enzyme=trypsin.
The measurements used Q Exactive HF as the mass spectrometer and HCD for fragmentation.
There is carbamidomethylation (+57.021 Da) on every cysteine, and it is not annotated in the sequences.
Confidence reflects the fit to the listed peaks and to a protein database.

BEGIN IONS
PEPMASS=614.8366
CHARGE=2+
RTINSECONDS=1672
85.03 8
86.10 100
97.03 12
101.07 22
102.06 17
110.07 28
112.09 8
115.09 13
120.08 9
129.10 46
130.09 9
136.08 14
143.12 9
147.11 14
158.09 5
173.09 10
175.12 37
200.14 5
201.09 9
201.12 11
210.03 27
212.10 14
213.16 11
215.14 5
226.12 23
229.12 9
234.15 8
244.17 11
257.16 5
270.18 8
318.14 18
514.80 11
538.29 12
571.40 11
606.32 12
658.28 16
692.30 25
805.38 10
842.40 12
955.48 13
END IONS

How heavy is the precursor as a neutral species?
1227.659 Da, the result of (m/z minus 1.00728) times 2.

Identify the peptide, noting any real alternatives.
AEGREDIAIVR
How sure: secure, 99%
Alternatives: none in contention

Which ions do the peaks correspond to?
86.10 (immonium L/I); 102.06 (immonium E); 112.09 (immonium R-NH3); 158.09 (y1-NH3); 173.09 (a2); 175.12 (y1); 201.09 (b2); 257.16 (y2-NH3); 514.80 (y9²⁺); 571.40 (y5); 606.32 (parent-NH3²⁺); 658.28 (b6); 842.40 (b8); 955.48 (b9)

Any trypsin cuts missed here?
1, namely after R4.

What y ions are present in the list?
y1, y5 and y9.

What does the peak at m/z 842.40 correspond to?
The peak at m/z 842.40 is assigned to b8, which represents the first 8 residues (AEGREDIA), charge 1+.